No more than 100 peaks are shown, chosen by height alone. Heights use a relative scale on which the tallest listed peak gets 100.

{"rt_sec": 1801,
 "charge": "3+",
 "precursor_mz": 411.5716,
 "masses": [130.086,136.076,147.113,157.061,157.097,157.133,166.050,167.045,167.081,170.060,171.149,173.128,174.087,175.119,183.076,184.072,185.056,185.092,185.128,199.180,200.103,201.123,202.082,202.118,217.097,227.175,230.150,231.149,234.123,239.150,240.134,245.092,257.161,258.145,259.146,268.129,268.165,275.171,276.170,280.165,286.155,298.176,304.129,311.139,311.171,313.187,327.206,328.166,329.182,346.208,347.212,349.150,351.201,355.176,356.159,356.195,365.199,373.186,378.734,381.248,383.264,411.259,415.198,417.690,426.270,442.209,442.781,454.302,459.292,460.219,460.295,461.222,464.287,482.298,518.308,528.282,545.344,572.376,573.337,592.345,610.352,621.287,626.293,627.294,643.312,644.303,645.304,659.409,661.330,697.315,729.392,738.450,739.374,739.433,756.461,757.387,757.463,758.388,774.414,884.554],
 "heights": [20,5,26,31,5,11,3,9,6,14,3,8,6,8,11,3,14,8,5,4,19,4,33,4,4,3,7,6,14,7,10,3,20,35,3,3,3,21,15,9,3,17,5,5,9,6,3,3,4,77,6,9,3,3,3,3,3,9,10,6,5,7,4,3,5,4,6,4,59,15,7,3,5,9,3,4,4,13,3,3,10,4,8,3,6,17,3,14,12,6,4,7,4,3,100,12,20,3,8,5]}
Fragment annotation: 147.11 [y1 +K], 275.17 [y2 +Q], 346.21 [y3 +A], 459.29 [y4 +L], 230.15 [y4++], 572.38 [y5 +L], 659.41 [y6 +S], 756.46 [y7 +P], 378.73 [y7++], 884.55 [y8 +K], 442.78 [y8++], 573.34 [y10++ +NF], 202.08 [b2 +SN], 349.15 [b3 +F], 661.33 [b6 +KPS], 774.41 [b7 +L], 130.09 [y1-NH3], 257.16 [y2-H2O], 258.15 [y2-NH3], 329.18 [y3-NH3], 738.45 [y7-H2O], 739.43 [y7-NH3], 184.07 [b2-H2O], 185.06 [b2-NH3], 460.22 [b4-NH3], 644.30 [b6-NH3], 757.39 [b7-NH3], 174.09 [a2], 157.10 [int PS-CO], 157.13 [int LA-CO], 167.08 [int PS-H2O], 173.13 [int SL-CO], 185.09 [int PS], 185.13 [int LA], 199.18 [int LL-CO], 200.10 [int AQ], 201.12 [int SL], 227.18 [int LL], 276.17 [int FK], 280.17 [int PSL-H2O], 298.18 [int PSL], 313.19 [int KPS], 411.26 [int PSLL], 426.27 [int KPSL], 482.30 [int PSLLA], 610.35 [int PSLLAQ], 259.15 [y2-NH3 isotope], 347.21 [y3 isotope], 460.30 [y4 isotope], 461.22 [b4-NH3 isotope], 645.30 [b6-NH3 isotope], 757.46 [y7 isotope], 758.39 [b7-NH3 isotope]
What it could be:
- SNFKPSLLAQK (confidence 99%)
Chemical formula: C56H93N15O16; Calculated mass: 1231.6925 Da; Precursor error: +0.4 ppm; Intensity explained: 74%; Taxon: Mus musculus

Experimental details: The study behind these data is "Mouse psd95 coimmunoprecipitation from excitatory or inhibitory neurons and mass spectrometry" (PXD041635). The origin of the sample is Mus musculus. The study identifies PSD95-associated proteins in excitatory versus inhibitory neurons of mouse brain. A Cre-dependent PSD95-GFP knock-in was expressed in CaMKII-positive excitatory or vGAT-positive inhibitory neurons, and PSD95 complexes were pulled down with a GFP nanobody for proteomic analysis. Recorded for this sample: genotype: PSD95-GFP knock-in, Cre in CaMKII excitatory neurons; neuron type: excitatory; extract: GFP nanobody pull-down of PSD95 complexes. Digested with trypsin. Instrument = LTQ; fragmentation = HCD.